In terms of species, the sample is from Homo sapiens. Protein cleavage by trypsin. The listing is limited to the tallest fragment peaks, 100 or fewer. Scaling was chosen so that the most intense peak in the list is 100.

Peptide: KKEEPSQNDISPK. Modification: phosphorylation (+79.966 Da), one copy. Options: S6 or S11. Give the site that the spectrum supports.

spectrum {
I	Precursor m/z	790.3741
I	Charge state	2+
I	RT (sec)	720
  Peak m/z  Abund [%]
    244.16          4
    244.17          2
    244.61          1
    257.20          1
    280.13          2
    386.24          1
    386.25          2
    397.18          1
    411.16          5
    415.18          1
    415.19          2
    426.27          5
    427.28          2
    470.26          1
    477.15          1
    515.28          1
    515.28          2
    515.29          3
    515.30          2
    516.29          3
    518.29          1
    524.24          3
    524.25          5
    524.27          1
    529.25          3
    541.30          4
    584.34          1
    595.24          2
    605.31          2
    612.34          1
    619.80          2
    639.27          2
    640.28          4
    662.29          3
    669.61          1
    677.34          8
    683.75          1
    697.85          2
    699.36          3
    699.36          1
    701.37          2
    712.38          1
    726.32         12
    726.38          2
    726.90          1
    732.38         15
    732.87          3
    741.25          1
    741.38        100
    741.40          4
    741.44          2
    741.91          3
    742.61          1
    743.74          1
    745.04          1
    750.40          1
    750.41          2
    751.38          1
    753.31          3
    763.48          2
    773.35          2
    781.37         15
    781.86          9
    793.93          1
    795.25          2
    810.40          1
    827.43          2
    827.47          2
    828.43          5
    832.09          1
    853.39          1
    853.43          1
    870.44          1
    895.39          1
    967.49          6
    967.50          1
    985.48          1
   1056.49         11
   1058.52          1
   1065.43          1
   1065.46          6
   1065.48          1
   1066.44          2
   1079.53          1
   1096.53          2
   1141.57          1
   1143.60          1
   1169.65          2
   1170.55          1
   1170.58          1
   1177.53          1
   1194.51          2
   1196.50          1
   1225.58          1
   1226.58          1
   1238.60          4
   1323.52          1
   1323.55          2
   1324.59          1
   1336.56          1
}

Evidence: y3 at 411.16, y4 at 524.25 and b9 at 1056.49. Fits S11. Does not fit S6. Result: site S11, KKEEPSQNDIS[+79.9663]PK.

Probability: 99%
Fragment ions:
y2: 244.17
b2: 257.20
b3: 386.24
y3: 411.16
y4-98: 426.27
b4: 515.28
y4: 524.25
y5-98: 541.30
a5: 584.34
b5: 612.34
b11-98^2: 619.80
y5: 639.27
y11^2: 662.29
y12-98^2: 677.34
b6: 699.36
y12^2: 726.32
p-98^2: 741.38
y6: 753.31
p-18^2: 781.37
p-17^2: 781.86
b7-17: 810.40
b7: 827.43
y8-98: 870.44
y9-98: 967.49
b9: 1056.49
y9: 1065.46
y10-98: 1096.53
y10: 1194.51
y11-98: 1225.58
y11-98 13C: 1226.58
b11-98: 1238.60
y11: 1323.55
b11: 1336.56